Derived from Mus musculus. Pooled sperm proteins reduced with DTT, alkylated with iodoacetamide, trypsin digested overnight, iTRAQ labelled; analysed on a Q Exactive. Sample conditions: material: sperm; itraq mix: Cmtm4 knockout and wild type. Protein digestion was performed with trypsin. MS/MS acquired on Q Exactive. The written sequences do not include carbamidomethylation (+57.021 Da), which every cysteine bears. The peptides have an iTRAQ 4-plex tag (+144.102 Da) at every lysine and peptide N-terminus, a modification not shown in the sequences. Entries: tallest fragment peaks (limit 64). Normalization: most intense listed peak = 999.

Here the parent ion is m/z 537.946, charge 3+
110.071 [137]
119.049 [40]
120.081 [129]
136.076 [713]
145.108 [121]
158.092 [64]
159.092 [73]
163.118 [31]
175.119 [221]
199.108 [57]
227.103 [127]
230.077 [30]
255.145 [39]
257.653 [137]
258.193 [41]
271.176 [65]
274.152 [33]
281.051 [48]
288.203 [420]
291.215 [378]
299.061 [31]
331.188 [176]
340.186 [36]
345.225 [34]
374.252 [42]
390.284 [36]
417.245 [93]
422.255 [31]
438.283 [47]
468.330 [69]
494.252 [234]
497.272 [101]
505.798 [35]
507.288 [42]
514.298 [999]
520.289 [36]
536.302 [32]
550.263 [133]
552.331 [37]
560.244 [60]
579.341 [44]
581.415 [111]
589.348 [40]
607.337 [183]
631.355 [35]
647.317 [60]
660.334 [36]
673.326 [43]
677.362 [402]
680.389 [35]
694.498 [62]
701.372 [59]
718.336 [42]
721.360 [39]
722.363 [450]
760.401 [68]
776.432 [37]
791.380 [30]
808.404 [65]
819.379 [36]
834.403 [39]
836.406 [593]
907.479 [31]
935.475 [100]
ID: WYLDNVYPELR (99%)
PTMs: only the fixed ones
Molecular formula: C74[13C]3H110N17[15N]O20
Share of listed intensity explained: 71%
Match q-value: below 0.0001
From protein: Polypeptide N-acetylgalactosaminyltransferase 2 (Galnt2, Q6PB93)
Taxon: Mus musculus
Observed mass: 1610.816 Da
Order taken from the database: none
Marked peaks: 136.076 -> Y immonium; 145.108 -> intact tag; 158.092 -> y1-NH3; 159.092 -> W immonium; 175.119 -> y1; 199.108 -> int PE-CO; 227.103 -> int PE; 230.077 -> int DN; 257.653 -> y4++; 271.176 -> y2-NH3; 288.203 -> y2; 331.188 -> b1; 340.186 -> int PEL; 417.245 -> y3; 494.252 -> b2; 497.272 -> y4-NH3; 514.298 -> y4; 579.341 -> a3; 607.337 -> b3; 660.334 -> y5-NH3; 677.362 -> y5; 722.363 -> b4; 776.432 -> y6; 819.379 -> b5-NH3; 836.406 -> b5; 907.479 -> a6; 935.475 -> b6